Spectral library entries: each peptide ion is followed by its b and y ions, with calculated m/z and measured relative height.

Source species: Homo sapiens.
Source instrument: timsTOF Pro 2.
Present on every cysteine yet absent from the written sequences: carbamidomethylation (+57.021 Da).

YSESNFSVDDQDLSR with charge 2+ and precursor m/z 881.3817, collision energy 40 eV
375.235, 38 = y3
380.145, 48 = b3
467.177, 62 = b4
490.262, 81 = y4
581.220, 58 = b5
618.321, 84 = y5
728.289, 100 = b6
733.348, 59 = y6
848.374, 52 = y7
914.389, 64 = b8
947.443, 33 = y8
1034.475, 51 = y9

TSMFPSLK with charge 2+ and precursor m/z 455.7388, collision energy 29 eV
347.229, 56 = y3
444.282, 85 = y4
467.196, 52 = b4
591.350, 81 = y5
722.391, 100 = y6
809.423, 29 = y7

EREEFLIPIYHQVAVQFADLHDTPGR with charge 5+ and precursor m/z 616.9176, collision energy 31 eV
273.138, 31 = y5^2
329.193, 40 = y3
341.667, 49 = y6^2
430.241, 29 = y4
491.241, 39 = y9^2
544.236, 29 = b4
545.268, 53 = y5
564.775, 38 = y10^2
628.805, 24 = y11^2
678.339, 29 = y12^2
682.327, 37 = y6
691.305, 48 = b5
713.857, 37 = y13^2
778.399, 36 = b12^2
795.411, 30 = y7
804.389, 100 = b6
827.421, 29 = y15^2
827.933, 37 = b13^2
895.950, 37 = y16^2
910.438, 15 = y8
917.473, 23 = b7
981.475, 16 = y9
1128.543, 8 = y10

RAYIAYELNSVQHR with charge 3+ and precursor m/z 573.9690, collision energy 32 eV
270.156, 5 = y4^2
288.169, 6 = b5^2
312.178, 14 = y2
313.672, 7 = y5^2
369.700, 7 = b6^2
370.694, 11 = y6^2
391.209, 11 = b3
427.236, 10 = y7^2
434.222, 7 = b7^2
440.236, 35 = y3
490.764, 4 = b8^2
491.757, 5 = y8^2
504.293, 16 = b4
539.305, 24 = y4
547.785, 1 = b9^2
573.289, 2 = y9^2
575.330, 100 = b5
591.301, 6 = b10^2
608.807, 2 = y10^2
626.337, 49 = y5
640.835, 3 = b11^2
704.865, 1 = b12^2
738.393, 52 = b6
740.380, 80 = y6
746.881, 1 = y12^2
773.394, 2 = b13^2
782.399, 2 = y13^2
853.464, 36 = y7
867.436, 65 = b7
980.520, 12 = b8
982.506, 11 = y8
1094.563, 5 = b9
1145.570, 1 = y9
1181.595, 2 = b10
1216.607, 2 = y10
1280.663, 2 = b11
1408.722, 1 = b12

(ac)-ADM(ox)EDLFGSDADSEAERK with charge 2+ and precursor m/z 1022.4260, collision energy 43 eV
432.257, 53 = y3
503.294, 48 = y4
620.187, 27 = b5
632.336, 54 = y5
719.368, 37 = y6
733.271, 100 = b6
834.395, 20 = y7
905.432, 23 = y8
937.361, 40 = b8
1020.459, 23 = y9
1024.393, 51 = b9
1311.581, 50 = y12

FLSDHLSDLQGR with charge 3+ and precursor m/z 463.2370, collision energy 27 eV
360.199, 30 = y3
463.246, 36 = y8^2
473.283, 30 = y4
520.760, 48 = y9^2
564.276, 89 = y10^2
588.310, 59 = y5
600.278, 25 = b5
620.818, 36 = y11^2
675.342, 100 = y6
788.426, 96 = y7
915.421, 44 = b8
925.485, 32 = y8
1028.505, 33 = b9

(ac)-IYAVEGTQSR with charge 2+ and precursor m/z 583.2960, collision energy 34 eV
262.151, 55 = y2
390.202, 30 = b3
489.271, 28 = b4
491.257, 28 = y4
548.279, 40 = y5
677.321, 35 = y6
776.383, 100 = b7
776.390, 47 = y7
1010.490, 32 = y9

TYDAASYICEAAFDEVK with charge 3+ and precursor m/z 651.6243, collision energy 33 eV
380.145, 86 = b3
451.182, 60 = b4
490.251, 76 = y4
522.219, 71 = b5
534.737, 79 = y9^2
591.279, 59 = y10^2
609.251, 31 = b6
637.319, 50 = y5
708.356, 75 = y6
772.315, 100 = b7
779.393, 55 = y7
908.436, 79 = y8
1045.430, 89 = b9
1068.467, 78 = y9

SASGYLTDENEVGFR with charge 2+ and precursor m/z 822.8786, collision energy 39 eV
303.130, 51 = b4
322.187, 98 = y2
379.209, 80 = y3
466.193, 39 = b5
478.277, 62 = y4
579.277, 63 = b6
607.320, 71 = y5
680.325, 66 = b7
721.363, 100 = y6
850.405, 66 = y7
965.432, 48 = y8
1038.438, 42 = b10
1066.480, 74 = y9
1167.480, 26 = b11
1179.564, 66 = y10